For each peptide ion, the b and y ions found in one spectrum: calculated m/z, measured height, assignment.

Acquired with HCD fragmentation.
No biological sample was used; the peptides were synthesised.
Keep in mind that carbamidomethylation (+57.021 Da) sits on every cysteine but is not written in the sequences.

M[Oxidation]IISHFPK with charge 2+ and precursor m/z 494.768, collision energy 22
[841.493:8] <y7>
[745.370:21] <b6>
[728.409:100] <y6>
[615.325:46] <y5>
[598.302:9] <b5>
[528.293:7] <y4>
[461.243:3] <b4>
[421.250:2] <y7 2+>
[391.234:15] <y3>
[374.211:21] <b3>
[373.189:2] <b6 2+>
[364.708:5] <y6 2+>
[261.127:39] <b2>
[244.166:33] <y2>
[147.113:5] <y1>

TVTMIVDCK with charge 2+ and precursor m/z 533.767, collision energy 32
[965.479:2] <y8>
[866.411:100] <y7>
[765.363:30] <y6>
[634.323:48] <y5>
[521.239:44] <y4>
[433.709:1] <y7 2+>
[433.212:2] <b4>
[422.170:36] <y3>
[307.143:65] <y2>
[302.171:18] <b3>
[201.123:58] <b2>
[147.113:13] <y1>

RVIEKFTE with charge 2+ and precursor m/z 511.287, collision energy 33
[773.467:50] <b6>
[626.398:100] <b5>
[524.271:7] <y4>
[498.303:61] <b4>
[437.761:46] <b7 2+>
[396.177:7] <y3>
[387.237:33] <b6 2+>
[369.261:20] <b3>
[256.177:4] <b2>
[249.108:87] <y2>
[148.060:28] <y1>

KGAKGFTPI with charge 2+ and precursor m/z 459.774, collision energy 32
[790.446:5] <y8>
[787.446:1] <b8>
[733.424:2] <y7>
[690.393:32] <b7>
[662.387:6] <y6>
[589.346:5] <b6>
[442.277:3] <b5>
[394.227:8] <b8 2+>
[385.256:3] <b4>
[331.697:2] <y6 2+>
[330.202:4] <y3>
[257.161:3] <b3>
[229.155:100] <y2>
[186.124:4] <b2>
[132.102:10] <y1>

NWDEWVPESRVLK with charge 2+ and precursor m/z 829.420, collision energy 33
[1357.711:15] <y11>
[1242.684:9] <y10>
[1113.641:18] <y9>
[927.562:26] <y8>
[830.347:5] <b6>
[828.494:100] <y7>
[731.441:2] <y6>
[731.278:7] <b5>
[602.398:14] <y5>
[545.199:17] <b4>
[416.156:12] <b3>
[301.130:22] <b2>
[260.197:2] <y2>
[147.113:4] <y1>

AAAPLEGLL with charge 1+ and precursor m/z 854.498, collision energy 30
[723.404:14] <b8>
[712.424:17] <y7>
[641.387:100] <y6>
[610.320:20] <b7>
[544.334:4] <y5>
[431.250:11] <y4>
[424.255:14] <b5>
[311.171:18] <b4>
[245.186:3] <y2>
[214.119:10] <b3>
[143.081:5] <b2>
[132.102:5] <y1>

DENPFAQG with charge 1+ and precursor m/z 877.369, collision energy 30
[802.337:10] <b7>
[674.278:37] <b6>
[633.299:6] <y6>
[603.241:23] <b5>
[519.256:100] <y5>
[456.173:63] <b4>
[422.203:6] <y4>
[359.120:92] <b3>
[275.135:22] <y3>
[245.077:34] <b2>
[204.098:10] <y2>

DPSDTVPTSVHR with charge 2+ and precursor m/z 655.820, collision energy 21
[1136.522:3] <b11>
[1098.554:5] <y10>
[1011.522:5] <y9>
[999.463:1] <b10>
[896.495:10] <y8>
[795.447:8] <y7>
[696.379:100] <y6>
[615.262:40] <b6>
[599.326:1] <y5>
[598.307:72] <y11 2+>
[549.781:8] <y10 2+>
[516.194:12] <b5>
[506.265:2] <y9 2+>
[498.278:2] <y4>
[415.146:8] <b4>
[312.178:5] <y2>
[300.119:4] <b3>
[213.087:2] <b2>
[175.119:3] <y1>

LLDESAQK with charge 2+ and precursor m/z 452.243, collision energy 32
[790.394:33] <y7>
[677.310:100] <y6>
[562.283:19] <y5>
[433.241:21] <y4>
[395.701:1] <y7 2+>
[346.208:10] <y3>
[342.202:3] <b3>
[275.171:13] <y2>
[227.175:16] <b2>
[147.113:4] <y1>

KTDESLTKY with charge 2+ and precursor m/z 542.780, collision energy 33
[956.457:48] <y8>
[903.478:14] <b8>
[855.409:29] <y7>
[775.383:57] <b7>
[740.383:19] <y6>
[674.336:38] <b6>
[611.340:14] <y5>
[561.251:19] <b5>
[524.308:5] <y4>
[474.219:14] <b4>
[452.243:5] <b8 2+>
[411.224:33] <y3>
[345.177:14] <b3>
[310.176:86] <y2>
[230.150:100] <b2>
[182.081:38] <y1>

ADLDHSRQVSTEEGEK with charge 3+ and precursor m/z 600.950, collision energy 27
[1022.501:3] <b9>
[1006.469:5] <y9>
[878.410:7] <y8>
[865.403:19] <y15 2+>
[827.869:42] <b15 2+>
[807.890:61] <y14 2+>
[795.374:2] <b7>
[779.342:39] <y7>
[763.348:19] <b14 2+>
[751.348:97] <y13 2+>
[734.837:44] <b13 2+>
[693.834:100] <y12 2+>
[692.310:12] <y6>
[670.315:25] <b12 2+>
[639.273:3] <b6>
[625.305:66] <y11 2+>
[605.794:3] <b11 2+>
[591.262:12] <y5>
[581.789:15] <y10 2+>
[555.270:15] <b10 2+>
[552.241:14] <b5>
[511.754:44] <b9 2+>
[462.219:54] <y4>
[415.182:12] <b4>
[398.191:15] <b7 2+>
[390.175:2] <y7 2+>
[333.177:25] <y3>
[300.155:8] <b3>
[276.155:3] <y2>
[187.071:22] <b2>
[147.113:25] <y1>

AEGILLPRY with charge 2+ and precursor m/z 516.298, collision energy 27
[960.551:1] <y8>
[831.509:71] <y7>
[774.487:6] <y6>
[661.403:100] <y5>
[597.361:2] <b6>
[548.319:36] <y4>
[484.277:6] <b5>
[435.235:36] <y3>
[371.193:13] <b4>
[338.182:1] <y2>
[258.108:31] <b3>
[201.087:30] <b2>
[182.081:24] <y1>

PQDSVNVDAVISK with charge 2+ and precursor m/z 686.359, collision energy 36
[1274.659:6] <y12>
[1146.600:29] <y11>
[1031.573:13] <y10>
[1025.490:7] <b10>
[944.541:8] <y9>
[926.421:19] <b9>
[855.384:25] <b8>
[845.473:29] <y8>
[740.357:19] <b7>
[731.430:13] <y7>
[641.289:30] <b6>
[632.361:26] <y6>
[527.246:11] <b5>
[517.334:31] <y5>
[446.297:22] <y4>
[428.178:28] <b4>
[347.229:59] <y3>
[341.146:62] <b3>
[234.145:100] <y2>
[226.119:70] <b2>
[147.113:29] <y1>

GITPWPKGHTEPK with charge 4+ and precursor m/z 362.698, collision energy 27
[893.484:22] <y8>
[796.431:8] <y7>
[668.336:18] <y6>
[651.336:9] <b12 2+>
[611.315:22] <y5>
[588.812:12] <y10 2+>
[540.285:46] <y9 2+>
[474.256:10] <y4>
[447.246:100] <y8 2+>
[426.559:27] <y11 3+>
[398.719:11] <y7 2+>
[392.877:86] <y10 3+>
[373.208:2] <y3>
[360.526:5] <y9 3+>
[334.672:6] <y6 2+>
[306.161:5] <y5 2+>
[272.160:2] <b3>
[244.166:88] <y2>
[171.113:46] <b2>
[147.113:18] <y1>